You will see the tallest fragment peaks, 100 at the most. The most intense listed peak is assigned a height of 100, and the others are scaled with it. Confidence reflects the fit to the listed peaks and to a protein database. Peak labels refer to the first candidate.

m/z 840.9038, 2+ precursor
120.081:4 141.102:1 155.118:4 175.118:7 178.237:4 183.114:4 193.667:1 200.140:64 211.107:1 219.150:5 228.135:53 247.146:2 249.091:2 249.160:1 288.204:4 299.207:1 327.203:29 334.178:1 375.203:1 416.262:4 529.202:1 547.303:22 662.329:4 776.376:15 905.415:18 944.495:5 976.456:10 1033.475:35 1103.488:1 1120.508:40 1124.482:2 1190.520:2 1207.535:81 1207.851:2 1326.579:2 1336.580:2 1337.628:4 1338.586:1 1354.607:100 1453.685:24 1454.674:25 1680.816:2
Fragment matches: y1 = 175.118, y2 = 288.204, y3 = 416.262, y4 = 547.303, y5 = 662.329, y6 = 776.376, y7 = 905.415, y8 = 976.456, y9 = 1033.475, y10 = 1120.508, y11 = 1207.535, y12 = 1354.607, y13 = 1453.685, b2 = 228.135, b3 = 327.203, y10-NH3 = 1103.488, y11-NH3 = 1190.520, b2-NH3 = 211.107, a2 = 200.140, a3 = 299.207, int VF-CO = 219.150, int VF = 247.146, int VFS = 334.178, immonium F = 120.081
Putative IDs:
* NIVFSSGAENDMQIR | firm
Mods: none; Formula: C70H113N21O25S; Bond coverage: 13 of 14; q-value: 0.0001; Taxon: Trichoplusia ni; Neutral mass: 1679.793 Da

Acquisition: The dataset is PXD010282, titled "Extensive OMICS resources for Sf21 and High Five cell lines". Organisms in this study: Spodoptera frugiperda and Trichoplusia ni. The sample: strain: High Five; material: cells; extract: tryptic peptides, high pH reversed-phase prefractionated; method: MaxQuant Andromeda peak list, HCD FTMS. Digested with trypsin. The software merged each recognised isotope cluster into one peak at charge 1.